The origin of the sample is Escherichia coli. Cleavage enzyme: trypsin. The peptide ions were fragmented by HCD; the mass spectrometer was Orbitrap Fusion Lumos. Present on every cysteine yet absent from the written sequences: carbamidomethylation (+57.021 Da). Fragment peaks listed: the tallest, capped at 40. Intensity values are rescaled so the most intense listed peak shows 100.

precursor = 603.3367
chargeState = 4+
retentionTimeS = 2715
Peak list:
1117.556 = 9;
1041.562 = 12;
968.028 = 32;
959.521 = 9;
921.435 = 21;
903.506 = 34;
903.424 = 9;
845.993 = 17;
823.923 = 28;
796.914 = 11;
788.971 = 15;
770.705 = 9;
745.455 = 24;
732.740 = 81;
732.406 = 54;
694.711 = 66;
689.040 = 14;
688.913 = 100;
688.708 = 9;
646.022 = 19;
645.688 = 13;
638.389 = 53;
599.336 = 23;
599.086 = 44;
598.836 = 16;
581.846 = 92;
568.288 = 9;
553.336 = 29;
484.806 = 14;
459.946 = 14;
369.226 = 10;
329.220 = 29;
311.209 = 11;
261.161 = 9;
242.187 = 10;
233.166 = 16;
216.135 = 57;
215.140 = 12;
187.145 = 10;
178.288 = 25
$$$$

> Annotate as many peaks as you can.
187.145 int(LT-CO) | 215.140 int(LT) | 216.135 b2 | 233.166 int(IF-CO) | 242.187 int(KI) | 261.161 int(IF) | 311.209 b3-H2O | 329.220 b3 | 369.226 y9³⁺ | 484.806 y8²⁺ | 553.336 y9²⁺ | 568.288 b10²⁺ | 581.846 y10²⁺ | 598.836 parent-H2O⁴⁺ | 599.086 parent-NH3⁴⁺ | 599.336 parent-NH3⁴⁺ isotope | 638.389 y11²⁺ | 645.688 y17³⁺ | 646.022 y17³⁺ isotope | 688.913 y12²⁺ | 694.711 y18³⁺ | 732.406 y19³⁺ | 732.740 y19³⁺ isotope | 745.455 y13²⁺ | 788.971 y14²⁺ | 845.993 y15²⁺ | 903.424 b8-H2O | 903.506 y16²⁺ | 921.435 b8 | 959.521 y17-NH3²⁺ | 968.028 y17²⁺ | 1041.562 y18²⁺ | 1117.556 b10-H2O

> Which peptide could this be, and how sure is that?
* SKIFEDNSLTIGHTPLVRLNR | almost certain

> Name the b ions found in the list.
b2, b3, b8 and b10.

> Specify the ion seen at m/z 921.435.
The ion b8 gives the peak at m/z 921.435; it corresponds to the first 8 residues (SKIFEDNS), charge 1+.

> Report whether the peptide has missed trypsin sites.
The chain stayed uncut after K2 and R18, which makes 2.